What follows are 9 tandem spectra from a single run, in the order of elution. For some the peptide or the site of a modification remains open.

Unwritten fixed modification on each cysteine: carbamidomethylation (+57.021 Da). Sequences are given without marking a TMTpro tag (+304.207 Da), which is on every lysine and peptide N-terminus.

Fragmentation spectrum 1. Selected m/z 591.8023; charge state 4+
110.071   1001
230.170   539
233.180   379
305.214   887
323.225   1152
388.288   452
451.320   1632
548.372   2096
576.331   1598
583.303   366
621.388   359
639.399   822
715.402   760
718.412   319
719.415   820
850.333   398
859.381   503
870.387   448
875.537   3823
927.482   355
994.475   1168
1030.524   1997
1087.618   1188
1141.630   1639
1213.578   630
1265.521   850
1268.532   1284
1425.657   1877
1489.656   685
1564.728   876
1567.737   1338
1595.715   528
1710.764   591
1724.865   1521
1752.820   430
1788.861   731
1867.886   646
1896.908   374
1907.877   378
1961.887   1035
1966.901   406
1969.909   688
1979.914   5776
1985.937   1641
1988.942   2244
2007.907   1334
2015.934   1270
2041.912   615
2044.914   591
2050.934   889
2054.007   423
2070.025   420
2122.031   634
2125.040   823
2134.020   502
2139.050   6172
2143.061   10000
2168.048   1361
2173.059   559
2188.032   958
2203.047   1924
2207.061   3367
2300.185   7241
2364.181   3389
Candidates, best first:
1. VGDAQGM[+15.9949]FEPDGGGRPK, carrying a sodium ion in place of a proton (+21.982 Da) at an undetermined site (prob. 0.40)
Marked peaks: {"305.214": "whole tag", "451.320": "y1+", "548.372": "y2+", "576.331": "b3+", "875.537": "y6+", "1087.618": "y8+", "1213.578": "b9-CH4SO+", "1425.657": "b11-CH4SO+", "1489.656": "b11+", "1724.865": "y14-CH4SO+", "1752.820": "b15-CH4SO+", "1788.861": "y14+", "1896.908": "y16-CH4SO+", "2364.181": "precursor+"}

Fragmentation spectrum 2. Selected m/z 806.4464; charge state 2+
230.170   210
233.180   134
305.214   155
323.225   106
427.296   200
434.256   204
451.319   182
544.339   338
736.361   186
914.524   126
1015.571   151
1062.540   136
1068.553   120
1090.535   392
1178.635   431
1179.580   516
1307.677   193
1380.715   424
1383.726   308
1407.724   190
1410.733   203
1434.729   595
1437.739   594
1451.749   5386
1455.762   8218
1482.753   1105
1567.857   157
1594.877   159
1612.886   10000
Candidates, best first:
1. EYTAAVEAK, carrying a sodium ion in place of a proton (+21.982 Da) at an undetermined site (prob. 0.40)
Marked peaks: {"305.214": "whole tag", "434.256": "b1+", "451.319": "y1+", "914.524": "y6+", "1015.571": "y7+", "1062.540": "a7+", "1090.535": "b7+", "1178.635": "y8+"}

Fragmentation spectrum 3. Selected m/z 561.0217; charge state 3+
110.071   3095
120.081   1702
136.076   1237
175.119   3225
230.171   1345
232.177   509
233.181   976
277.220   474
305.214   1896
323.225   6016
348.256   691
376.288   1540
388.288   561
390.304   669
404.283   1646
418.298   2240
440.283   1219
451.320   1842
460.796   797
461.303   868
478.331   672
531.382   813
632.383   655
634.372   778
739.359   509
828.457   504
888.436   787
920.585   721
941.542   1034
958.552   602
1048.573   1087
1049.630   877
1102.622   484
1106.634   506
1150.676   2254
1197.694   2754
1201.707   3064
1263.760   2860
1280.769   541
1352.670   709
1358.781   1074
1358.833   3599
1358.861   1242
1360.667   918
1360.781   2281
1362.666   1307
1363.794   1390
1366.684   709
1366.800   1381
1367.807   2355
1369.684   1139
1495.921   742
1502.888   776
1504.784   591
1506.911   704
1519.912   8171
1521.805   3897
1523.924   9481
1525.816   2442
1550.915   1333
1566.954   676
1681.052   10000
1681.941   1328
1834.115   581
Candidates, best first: none found

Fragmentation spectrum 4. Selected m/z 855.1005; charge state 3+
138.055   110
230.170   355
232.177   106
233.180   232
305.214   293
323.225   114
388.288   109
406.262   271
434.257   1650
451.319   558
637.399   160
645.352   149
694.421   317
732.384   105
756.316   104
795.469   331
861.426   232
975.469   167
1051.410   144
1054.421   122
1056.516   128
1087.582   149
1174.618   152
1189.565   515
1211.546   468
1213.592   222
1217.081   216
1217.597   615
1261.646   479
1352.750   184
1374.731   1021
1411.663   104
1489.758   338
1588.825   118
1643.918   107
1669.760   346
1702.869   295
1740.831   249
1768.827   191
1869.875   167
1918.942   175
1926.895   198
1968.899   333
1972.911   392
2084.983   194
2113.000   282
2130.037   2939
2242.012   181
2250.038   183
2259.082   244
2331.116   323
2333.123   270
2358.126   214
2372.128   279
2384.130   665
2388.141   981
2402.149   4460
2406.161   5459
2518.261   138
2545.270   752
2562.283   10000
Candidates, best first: unknown

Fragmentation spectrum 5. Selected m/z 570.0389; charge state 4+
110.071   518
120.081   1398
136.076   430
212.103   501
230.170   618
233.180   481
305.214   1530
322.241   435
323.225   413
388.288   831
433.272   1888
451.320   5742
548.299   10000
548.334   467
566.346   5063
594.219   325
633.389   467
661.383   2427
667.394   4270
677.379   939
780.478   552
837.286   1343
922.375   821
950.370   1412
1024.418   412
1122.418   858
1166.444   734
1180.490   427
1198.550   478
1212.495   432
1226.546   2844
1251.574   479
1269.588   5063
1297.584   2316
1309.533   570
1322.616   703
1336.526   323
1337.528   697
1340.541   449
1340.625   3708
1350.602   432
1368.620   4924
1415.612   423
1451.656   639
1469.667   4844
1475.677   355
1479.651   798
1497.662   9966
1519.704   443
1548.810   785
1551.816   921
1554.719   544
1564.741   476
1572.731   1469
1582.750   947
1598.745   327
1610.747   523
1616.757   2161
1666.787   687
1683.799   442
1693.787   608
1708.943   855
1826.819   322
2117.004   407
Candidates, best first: unassigned

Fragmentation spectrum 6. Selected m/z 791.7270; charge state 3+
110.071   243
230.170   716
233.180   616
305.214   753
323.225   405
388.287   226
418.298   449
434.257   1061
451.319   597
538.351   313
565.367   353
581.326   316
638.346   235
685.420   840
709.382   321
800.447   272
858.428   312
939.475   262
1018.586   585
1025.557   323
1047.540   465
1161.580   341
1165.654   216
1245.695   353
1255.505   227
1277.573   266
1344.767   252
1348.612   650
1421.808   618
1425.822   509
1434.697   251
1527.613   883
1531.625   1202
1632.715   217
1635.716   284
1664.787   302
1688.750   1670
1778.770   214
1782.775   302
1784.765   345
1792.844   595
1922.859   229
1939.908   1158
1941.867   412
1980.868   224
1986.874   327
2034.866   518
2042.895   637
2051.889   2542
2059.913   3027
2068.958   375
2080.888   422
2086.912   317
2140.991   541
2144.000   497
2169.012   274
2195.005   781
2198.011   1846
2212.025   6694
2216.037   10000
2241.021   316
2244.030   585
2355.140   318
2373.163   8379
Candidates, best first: no confident match

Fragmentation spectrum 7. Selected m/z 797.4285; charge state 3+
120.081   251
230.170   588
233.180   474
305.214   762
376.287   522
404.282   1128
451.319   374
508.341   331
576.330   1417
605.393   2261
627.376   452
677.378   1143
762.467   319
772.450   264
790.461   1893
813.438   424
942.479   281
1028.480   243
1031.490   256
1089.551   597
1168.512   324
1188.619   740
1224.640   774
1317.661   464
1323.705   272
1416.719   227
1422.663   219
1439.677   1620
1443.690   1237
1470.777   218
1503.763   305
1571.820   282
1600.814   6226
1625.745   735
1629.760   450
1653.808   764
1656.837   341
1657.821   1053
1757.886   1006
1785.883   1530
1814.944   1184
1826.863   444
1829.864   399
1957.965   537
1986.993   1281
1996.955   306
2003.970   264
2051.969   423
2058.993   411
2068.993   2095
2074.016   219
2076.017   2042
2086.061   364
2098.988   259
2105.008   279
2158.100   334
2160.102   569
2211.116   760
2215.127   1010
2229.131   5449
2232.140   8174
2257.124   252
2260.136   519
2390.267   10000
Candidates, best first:
1. VGDTIPSVEVFEGEPGK with a sodium ion in place of a proton (+21.982 Da) (unlocalised) (prob. 0.90)
Marked peaks: {"120.081": "immonium F", "305.214": "whole tag", "376.287": "a1+", "404.282": "b1+", "451.319": "y1+", "508.341": "y2+", "576.330": "b3+", "605.393": "y3+", "677.378": "b4+", "762.467": "a5+", "772.450": "b5-H2O+", "790.461": "b5+", "1224.640": "b9+", "1317.661": "y9+", "1323.705": "b10+", "1416.719": "y10+", "1470.777": "b11+", "1503.763": "y11+", "1600.814": "y12+", "1656.837": "b13+", "1757.886": "a14+", "1785.883": "b14+", "1814.944": "y14+", "1986.993": "y16+", "2390.267": "precursor+"}

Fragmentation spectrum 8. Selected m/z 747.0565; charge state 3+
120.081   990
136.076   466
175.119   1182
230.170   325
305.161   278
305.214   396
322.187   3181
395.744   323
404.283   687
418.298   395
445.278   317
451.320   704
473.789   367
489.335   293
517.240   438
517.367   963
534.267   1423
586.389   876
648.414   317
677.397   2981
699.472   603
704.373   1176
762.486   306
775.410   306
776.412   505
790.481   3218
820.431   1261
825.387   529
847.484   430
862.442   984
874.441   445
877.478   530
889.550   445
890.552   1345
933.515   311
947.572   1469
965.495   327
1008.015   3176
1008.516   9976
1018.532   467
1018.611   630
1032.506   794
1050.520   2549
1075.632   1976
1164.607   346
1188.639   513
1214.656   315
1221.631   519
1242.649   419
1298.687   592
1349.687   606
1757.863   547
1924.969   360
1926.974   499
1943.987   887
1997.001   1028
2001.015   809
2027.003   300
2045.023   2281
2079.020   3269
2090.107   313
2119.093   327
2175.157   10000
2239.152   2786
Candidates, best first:
1. LAM[+15.9949]QEFMILPVGASSFR, carrying a sodium ion in place of a proton (+21.982 Da) at an undetermined site (prob. 0.25)
2. LAMQEFM[+15.9949]ILPVGASSFR with a sodium ion in place of a proton (+21.982 Da); the site is not settled (prob. 0.15)
Too few site-determining ions to place the modification firmly.
Marked peaks, taking the likeliest candidate: {"120.081": "immonium F", "175.119": "y1+", "305.161": "y2-NH3+", "305.214": "whole tag", "322.187": "y2+", "418.298": "b1+", "489.335": "b2+", "820.431": "y8+", "933.515": "y9+", "1242.649": "b8-CH4SO+", "1757.863": "y16-CH4SO+", "2239.152": "precursor+"}

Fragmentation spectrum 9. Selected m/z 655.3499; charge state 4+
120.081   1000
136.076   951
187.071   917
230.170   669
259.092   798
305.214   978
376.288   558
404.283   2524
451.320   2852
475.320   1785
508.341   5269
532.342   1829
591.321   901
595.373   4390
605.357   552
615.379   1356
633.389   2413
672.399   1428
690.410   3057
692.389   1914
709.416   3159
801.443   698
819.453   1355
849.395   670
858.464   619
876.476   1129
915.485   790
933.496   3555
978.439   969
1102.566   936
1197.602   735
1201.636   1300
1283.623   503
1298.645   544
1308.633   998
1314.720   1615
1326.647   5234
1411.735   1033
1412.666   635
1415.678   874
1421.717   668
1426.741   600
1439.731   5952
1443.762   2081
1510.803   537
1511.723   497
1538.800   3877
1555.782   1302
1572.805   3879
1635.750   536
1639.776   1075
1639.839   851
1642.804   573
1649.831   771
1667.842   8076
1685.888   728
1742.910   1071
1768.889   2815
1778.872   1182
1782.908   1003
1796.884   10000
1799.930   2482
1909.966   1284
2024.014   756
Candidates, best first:
1. VAGTGEGGLEELVEELNSGK with a sodium ion in place of a proton (+21.982 Da) (unlocalised) (prob. 0.90)
Marked peaks: {"187.071": "int GE", "259.092": "int EE", "305.214": "whole tag", "376.288": "a1+", "404.283": "b1+", "451.320": "y1+", "475.320": "b2+", "508.341": "y2+", "532.342": "b3+", "595.373": "y3+", "615.379": "b4-H2O+", "633.389": "b4+", "672.399": "b5-H2O+", "690.410": "b5+", "692.389": "y4-NH3+", "709.416": "y4+", "801.443": "b6-H2O+", "819.453": "b6+", "858.464": "b7-H2O+", "876.476": "b7+", "915.485": "b8-H2O+", "933.496": "b8+", "1298.645": "a11+", "1308.633": "b11-H2O+", "1326.647": "b11+", "1411.735": "a12+", "1421.717": "b12-H2O+", "1426.741": "y10-NH3+", "1439.731": "b12+", "1443.762": "y10+", "1510.803": "a13+", "1538.800": "b13+", "1555.782": "y11-NH3+", "1572.805": "y11+", "1639.839": "a14+", "1649.831": "b14-H2O+", "1667.842": "b14+", "1685.888": "y12+", "1742.910": "y13+", "1768.889": "a15+", "1778.872": "b15-H2O+", "1782.908": "y14-NH3+", "1796.884": "b15+", "1799.930": "y14+", "1909.966": "b16+", "2024.014": "b17+"}

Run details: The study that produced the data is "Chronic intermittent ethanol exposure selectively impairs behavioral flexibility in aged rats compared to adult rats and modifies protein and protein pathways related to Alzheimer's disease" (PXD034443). Biological source: Rattus norvegicus. Sample details: material: hippocampus; time: aged (70 weeks old at start); tmt mix: ethanol gavage and water gavage rats; fraction: 20. Proteins were digested with trypsin. MS instrument: Q Exactive HF.